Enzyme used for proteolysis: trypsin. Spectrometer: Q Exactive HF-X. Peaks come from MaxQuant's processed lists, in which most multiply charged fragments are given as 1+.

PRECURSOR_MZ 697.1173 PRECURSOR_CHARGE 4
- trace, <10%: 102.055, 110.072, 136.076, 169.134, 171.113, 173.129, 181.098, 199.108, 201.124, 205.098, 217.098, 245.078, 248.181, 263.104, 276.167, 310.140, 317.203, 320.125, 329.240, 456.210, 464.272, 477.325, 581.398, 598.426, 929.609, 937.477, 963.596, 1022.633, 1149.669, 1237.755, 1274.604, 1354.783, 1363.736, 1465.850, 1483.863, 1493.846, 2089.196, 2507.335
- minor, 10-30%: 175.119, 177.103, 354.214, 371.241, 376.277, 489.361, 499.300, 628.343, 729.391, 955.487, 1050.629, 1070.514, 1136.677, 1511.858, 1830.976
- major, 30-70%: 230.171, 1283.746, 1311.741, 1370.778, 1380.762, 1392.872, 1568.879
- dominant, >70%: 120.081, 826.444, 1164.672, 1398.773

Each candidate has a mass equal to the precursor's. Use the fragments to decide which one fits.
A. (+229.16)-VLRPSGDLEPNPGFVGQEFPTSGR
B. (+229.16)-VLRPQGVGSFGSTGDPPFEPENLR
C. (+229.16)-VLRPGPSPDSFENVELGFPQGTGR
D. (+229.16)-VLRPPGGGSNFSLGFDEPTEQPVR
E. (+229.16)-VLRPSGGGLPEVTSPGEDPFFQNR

(D)
Series b and y, matched ions: 3 for A, 4 for B, 3 for C, 19 for D and 3 for E.

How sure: 99%
Fragment matches: 175.12 [y1 +R]; 371.24 [y3 +PV]; 499.30 [y4 +Q]; 628.34 [y5 +E]; 729.39 [y6 +T]; 826.44 [y7 +P]; 955.49 [y8 +E]; 1070.51 [y9 +D]; 1274.60 [y11 +GF]; 329.24 [b1 +(+229.16)-V]; 598.43 [b3 +LR]; 963.60 [b8]; 1050.63 [b9 +S]; 1164.67 [b10 +N]; 1311.74 [b11 +F]; 1398.77 [b12 +S]; 1511.86 [b13 +L]; 1568.88 [b14 +G]; 1830.98 [b16 +FD]; 354.21 [y3-NH3]; 937.48 [y8-H2O]; 581.40 [b3-NH3]; 1380.76 [b12-H2O]; 1493.85 [b13-H2O]; 1022.63 [a9]; 1136.68 [a10]; 1283.75 [a11]; 1370.78 [a12]; 1483.86 [a13]; 171.11 [internal LG]; 173.13 [internal SL-CO]; 177.10 [internal GF-CO]; 181.10 [internal PT-H2O]; 199.11 [internal PT]; 201.12 [internal SL]; 205.10 [internal GF]; 245.08 [internal DE]; 263.10 [internal FD]; 320.13 [internal GFD]; 456.21 [internal PTEQ]; 102.06 [immonium E]; 120.08 [immonium F]; 230.17 [cleaved tag]